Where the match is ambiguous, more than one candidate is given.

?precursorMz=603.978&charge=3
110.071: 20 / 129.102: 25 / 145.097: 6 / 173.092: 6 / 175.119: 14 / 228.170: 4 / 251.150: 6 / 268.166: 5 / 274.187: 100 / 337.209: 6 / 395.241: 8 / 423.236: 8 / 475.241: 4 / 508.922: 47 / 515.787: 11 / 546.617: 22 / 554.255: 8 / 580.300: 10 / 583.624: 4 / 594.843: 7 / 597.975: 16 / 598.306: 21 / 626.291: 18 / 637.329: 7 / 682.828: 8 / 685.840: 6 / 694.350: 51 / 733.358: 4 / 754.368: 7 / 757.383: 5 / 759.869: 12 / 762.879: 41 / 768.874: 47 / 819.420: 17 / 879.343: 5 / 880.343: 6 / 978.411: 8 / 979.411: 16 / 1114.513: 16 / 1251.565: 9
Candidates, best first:
1) ATLHNQDEIDRKDVR | 0.99
Modifications: none
Chemical formula: C74H124N26O27
Calculated mass: 1808.9129 Da
Matched intensity: 77%
Protein: DNA ligase (ligA, B2UL69)
Location: 401-415
Neutral mass: 1808.912 Da
Residues whose order the peaks leave open: Q6-D7, E8-D10, R11-D13
Interpreted peaks:
110.071: 20 = imm(H) / 129.102: 25 = none / 145.097: 6 = a2 / 173.092: 6 = b2 / 175.119: 14 = y1 / 228.170: 4 = none / 251.150: 6 = internal LH / 268.166: 5 = b3-H2O / 274.187: 100 = y2 / 337.209: 6 = y5 2+ / 395.241: 8 = a4 / 423.236: 8 = b4 / 475.241: 4 = none / 508.922: 47 = y12 3+ / 515.787: 11 = y8 2+ / 546.617: 22 = y13 3+ / 554.255: 8 = none / 580.300: 10 = y14 3+ / 583.624: 4 = none / 594.843: 7 = none / 597.975: 16 = precursor-H2O 3+ / 598.306: 21 = precursor-NH3 3+ / 626.291: 18 = none / 637.329: 7 = y10 2+ / 682.828: 8 = none / 685.840: 6 = y11-NH3 2+ / 694.350: 51 = y11 2+ / 733.358: 4 = none / 754.368: 7 = y12-NH3 2+ / 757.383: 5 = none / 759.869: 12 = b13-H2O 2+ / 762.879: 41 = y12 2+ / 768.874: 47 = b13 2+ / 819.420: 17 = y13 2+ / 879.343: 5 = none / 880.343: 6 = none / 978.411: 8 = none / 979.411: 16 = none / 1114.513: 16 = none / 1251.565: 9 = none

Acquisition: This one is from Akkermansia muciniphila ATCC BAA-835. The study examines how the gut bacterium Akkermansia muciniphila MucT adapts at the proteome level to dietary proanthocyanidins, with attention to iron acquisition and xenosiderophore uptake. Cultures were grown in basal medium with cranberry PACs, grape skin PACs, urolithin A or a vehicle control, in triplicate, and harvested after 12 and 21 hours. Proteins were cut into peptides with trypsin. Measured on Orbitrap Exploris 480 (HCD).